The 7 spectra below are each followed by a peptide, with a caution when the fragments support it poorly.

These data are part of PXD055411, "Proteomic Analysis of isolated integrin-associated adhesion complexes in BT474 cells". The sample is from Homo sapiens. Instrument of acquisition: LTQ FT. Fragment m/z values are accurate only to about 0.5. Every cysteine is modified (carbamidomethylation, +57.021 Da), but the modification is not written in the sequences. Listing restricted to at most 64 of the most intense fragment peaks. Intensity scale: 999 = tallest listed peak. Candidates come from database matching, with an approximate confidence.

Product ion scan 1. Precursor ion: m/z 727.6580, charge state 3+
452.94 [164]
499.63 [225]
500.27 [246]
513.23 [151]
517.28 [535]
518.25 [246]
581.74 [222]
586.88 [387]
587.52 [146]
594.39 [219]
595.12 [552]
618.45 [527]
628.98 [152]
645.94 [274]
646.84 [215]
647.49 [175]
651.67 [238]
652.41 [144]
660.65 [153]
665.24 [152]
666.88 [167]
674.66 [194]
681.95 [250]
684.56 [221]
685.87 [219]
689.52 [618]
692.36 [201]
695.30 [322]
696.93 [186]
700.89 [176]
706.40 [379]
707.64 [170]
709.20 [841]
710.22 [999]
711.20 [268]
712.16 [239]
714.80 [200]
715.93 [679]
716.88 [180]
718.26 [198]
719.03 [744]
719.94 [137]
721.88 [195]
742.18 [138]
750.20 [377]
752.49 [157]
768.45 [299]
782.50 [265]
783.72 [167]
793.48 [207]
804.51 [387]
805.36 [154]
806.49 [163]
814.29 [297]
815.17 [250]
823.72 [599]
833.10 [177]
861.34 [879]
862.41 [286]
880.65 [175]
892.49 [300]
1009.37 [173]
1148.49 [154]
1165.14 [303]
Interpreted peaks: [(517.28, "y5+"), (618.45, "y6+"), (804.51, "y7+"), (586.88, "y11++"), (695.30, "y13++"), (823.72, "y15++"), (595.12, "y16+++"), (665.24, "b6+"), (793.48, "b7+"), (1009.37, "b9+"), (689.52, "b13++"), (782.50, "b14++"), (833.10, "b15++"), (861.34, "y8+ or b16++"), (721.88, "precursor-H2O+++"), (805.36, "y7+ isotope")]
Candidate: [Ammonia-loss]-QVSTHEQSESSHGWTGPSTR, probability 99%
Modified residues: ammonia loss on the N-terminus; Chemical formula: C90H133N29O35; Calculated monoisotopic mass: 2179.9519 Da; Cleavages seen: 8 of 19; Measured neutral mass: 2179.952 Da

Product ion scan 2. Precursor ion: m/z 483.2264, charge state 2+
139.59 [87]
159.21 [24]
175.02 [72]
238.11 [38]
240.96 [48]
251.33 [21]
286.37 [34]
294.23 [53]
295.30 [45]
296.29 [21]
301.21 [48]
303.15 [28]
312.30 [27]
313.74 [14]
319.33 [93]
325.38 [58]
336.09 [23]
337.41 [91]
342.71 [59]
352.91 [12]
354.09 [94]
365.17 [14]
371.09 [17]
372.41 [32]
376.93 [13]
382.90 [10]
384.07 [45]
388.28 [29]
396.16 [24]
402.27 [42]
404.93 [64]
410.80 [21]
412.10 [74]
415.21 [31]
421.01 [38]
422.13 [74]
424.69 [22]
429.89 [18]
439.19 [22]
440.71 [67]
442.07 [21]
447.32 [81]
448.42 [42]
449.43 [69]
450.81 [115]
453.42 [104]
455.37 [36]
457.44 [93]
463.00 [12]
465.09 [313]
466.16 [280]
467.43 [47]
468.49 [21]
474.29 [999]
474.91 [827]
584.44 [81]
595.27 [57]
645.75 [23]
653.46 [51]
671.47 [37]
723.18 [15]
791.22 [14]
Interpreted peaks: [(319.33, "y2+"), (584.44, "y5+"), (671.47, "y6+"), (301.21, "y2-H2O+"), (653.46, "y6-H2O+"), (354.09, "a3+"), (474.29, "precursor-H2O++")]
Candidate: T[Phospho]P[Oxidation]SPAPK[Oxidation]R, probability 45%; QNQEYQR, probability 30%
Another sequence also explains some of the peaks.
Measured neutral mass: 964.438 Da

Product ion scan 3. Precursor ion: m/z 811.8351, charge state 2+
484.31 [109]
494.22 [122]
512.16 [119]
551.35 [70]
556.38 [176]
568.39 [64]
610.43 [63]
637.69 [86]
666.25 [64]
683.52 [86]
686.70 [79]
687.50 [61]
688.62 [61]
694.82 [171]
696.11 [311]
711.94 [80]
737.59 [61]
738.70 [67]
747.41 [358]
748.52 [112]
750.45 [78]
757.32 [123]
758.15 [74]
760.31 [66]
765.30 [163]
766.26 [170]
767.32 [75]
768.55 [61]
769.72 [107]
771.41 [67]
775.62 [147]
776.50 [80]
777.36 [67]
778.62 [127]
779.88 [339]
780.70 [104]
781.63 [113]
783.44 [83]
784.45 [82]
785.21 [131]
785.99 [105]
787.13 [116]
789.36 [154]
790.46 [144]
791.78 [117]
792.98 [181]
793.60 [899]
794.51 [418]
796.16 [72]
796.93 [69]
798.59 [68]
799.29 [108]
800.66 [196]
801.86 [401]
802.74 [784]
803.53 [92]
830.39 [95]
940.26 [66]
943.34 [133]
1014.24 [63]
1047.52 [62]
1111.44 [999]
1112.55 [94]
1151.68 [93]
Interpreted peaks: [(830.39, "y6+"), (943.34, "y7+"), (1014.24, "y8+"), (1111.44, "y9+"), (556.38, "y9++"), (694.82, "y12++"), (512.16, "b5+"), (940.26, "b9+"), (494.22, "b5-H2O+"), (802.74, "precursor-H2O++"), (1112.55, "y9+ isotope")]
Candidate: FSGGYPALM[Oxidation]DCMNK[Oxidation], probability 95%
Modified residues: oxidation on M9 and oxidation on K14; Chemical formula: C68H103N17O23S3; Calculated monoisotopic mass: 1621.6575 Da; Cleavages seen: 6 of 13; Measured neutral mass: 1621.656 Da

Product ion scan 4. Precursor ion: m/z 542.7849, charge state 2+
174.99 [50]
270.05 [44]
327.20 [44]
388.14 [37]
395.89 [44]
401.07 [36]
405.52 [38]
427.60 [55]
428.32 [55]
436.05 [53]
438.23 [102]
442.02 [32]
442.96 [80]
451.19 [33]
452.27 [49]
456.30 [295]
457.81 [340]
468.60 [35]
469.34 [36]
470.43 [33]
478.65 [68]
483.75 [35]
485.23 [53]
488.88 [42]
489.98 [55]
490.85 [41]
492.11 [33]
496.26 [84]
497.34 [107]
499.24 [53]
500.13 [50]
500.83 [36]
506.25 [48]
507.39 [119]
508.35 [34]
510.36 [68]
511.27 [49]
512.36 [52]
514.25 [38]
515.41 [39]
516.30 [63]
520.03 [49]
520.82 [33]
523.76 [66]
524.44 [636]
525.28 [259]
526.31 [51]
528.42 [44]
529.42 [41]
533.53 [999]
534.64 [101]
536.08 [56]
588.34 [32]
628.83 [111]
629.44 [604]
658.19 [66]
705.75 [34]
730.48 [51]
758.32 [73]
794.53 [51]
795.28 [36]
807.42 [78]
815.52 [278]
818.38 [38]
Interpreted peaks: [(516.30, "y6+"), (629.44, "y7+"), (758.32, "y8+"), (815.52, "y9+"), (457.81, "y10++"), (327.20, "b4+"), (456.30, "b5+"), (794.53, "b9+"), (499.24, "y6-NH3+"), (438.23, "b5-H2O+"), (428.32, "a5+"), (533.53, "precursor-H2O++")]
Candidate: GLVGEP[Oxidation]GPAGSK, probability 95%; GLVGEPGP[Oxidation]AGSK, probability 5%
The doubt is over which residue is modified.
Modified residues: oxidation on P6; Chemical formula: C46H77N13O17; Calculated monoisotopic mass: 1083.5560 Da; Cleavages seen: 6 of 11; Measured neutral mass: 1083.555 Da

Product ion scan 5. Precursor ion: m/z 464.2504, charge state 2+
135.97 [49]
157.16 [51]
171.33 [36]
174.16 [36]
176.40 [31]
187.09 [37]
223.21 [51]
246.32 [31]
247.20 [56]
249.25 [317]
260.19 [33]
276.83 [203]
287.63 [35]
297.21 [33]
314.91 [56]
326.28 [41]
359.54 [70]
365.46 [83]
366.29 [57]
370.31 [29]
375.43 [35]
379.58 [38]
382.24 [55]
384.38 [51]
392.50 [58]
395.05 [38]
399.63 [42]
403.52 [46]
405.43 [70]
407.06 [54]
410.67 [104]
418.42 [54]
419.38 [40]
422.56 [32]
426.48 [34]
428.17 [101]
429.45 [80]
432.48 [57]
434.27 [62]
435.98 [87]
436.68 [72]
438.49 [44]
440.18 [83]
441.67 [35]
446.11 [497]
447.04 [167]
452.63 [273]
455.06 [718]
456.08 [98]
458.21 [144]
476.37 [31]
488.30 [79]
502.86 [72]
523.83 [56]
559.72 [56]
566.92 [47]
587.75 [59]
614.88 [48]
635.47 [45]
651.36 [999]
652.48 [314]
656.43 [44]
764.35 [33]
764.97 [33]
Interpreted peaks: [(651.36, "y5+"), (764.35, "y6+"), (249.25, "a2+"), (276.83, "y4++ or b2+"), (455.06, "precursor-H2O++"), (652.48, "y5+ isotope")]
Candidate: YP[Oxidation]VFKNK[Oxidation], probability 60%; YLYEIAR, probability 15%
Measured neutral mass: 926.486 Da

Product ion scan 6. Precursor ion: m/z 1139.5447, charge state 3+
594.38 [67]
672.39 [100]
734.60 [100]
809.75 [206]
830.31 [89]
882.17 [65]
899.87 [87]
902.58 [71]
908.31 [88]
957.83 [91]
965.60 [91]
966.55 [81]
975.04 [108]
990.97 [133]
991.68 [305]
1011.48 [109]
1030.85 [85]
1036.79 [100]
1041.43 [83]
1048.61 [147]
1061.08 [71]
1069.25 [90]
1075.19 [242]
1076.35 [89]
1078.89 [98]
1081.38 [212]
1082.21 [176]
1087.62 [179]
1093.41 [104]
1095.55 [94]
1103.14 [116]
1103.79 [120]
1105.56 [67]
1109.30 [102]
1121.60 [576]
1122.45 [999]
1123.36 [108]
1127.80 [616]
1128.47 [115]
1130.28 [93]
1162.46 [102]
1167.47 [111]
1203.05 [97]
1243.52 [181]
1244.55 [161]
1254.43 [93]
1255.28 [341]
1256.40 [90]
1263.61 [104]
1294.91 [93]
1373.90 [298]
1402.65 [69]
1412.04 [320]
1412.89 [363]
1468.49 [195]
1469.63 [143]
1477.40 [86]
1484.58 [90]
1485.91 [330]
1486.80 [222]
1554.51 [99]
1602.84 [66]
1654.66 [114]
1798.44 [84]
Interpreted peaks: none
Candidate: unassigned
Measured neutral mass: 3415.612 Da

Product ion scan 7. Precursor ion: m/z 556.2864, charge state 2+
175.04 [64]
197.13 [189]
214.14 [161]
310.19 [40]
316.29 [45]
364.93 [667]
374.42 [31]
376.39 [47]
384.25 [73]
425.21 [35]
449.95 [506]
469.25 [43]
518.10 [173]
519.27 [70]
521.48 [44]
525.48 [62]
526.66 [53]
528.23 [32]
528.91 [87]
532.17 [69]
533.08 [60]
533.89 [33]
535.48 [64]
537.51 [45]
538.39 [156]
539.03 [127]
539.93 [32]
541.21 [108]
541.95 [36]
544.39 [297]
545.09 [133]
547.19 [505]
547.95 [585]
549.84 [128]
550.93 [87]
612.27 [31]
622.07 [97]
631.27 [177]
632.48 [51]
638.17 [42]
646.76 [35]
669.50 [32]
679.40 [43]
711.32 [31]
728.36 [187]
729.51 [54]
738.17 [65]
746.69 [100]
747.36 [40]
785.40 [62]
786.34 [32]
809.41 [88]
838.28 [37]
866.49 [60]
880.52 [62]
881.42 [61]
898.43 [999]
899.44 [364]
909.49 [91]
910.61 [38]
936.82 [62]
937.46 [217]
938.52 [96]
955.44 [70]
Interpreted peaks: [(175.04, "y1+"), (544.39, "y6+"), (728.36, "y8+"), (364.93, "y8++"), (785.40, "y9+"), (898.43, "y10+"), (449.95, "y10++"), (214.14, "b2+"), (384.25, "b4+"), (809.41, "b9+"), (866.49, "b10+"), (937.46, "b11+"), (711.32, "y8-NH3+"), (197.13, "b2-NH3+"), (310.19, "b3-NH3+"), (909.49, "a11+"), (547.19, "precursor-H2O++"), (729.51, "y8+ isotope"), (786.34, "y9+ isotope"), (899.44, "y10+ isotope"), (938.52, "b11+ isotope")]
Candidate: GRP[Oxidation]GAP[Oxidation]GP[Oxidation]AGAR, probability 98%
Modified residues: oxidation on P3, oxidation on P6 and oxidation on P8; Chemical formula: C44H74N18O16; Calculated monoisotopic mass: 1110.5530 Da; Cleavages seen: 7 of 11; Measured neutral mass: 1110.558 Da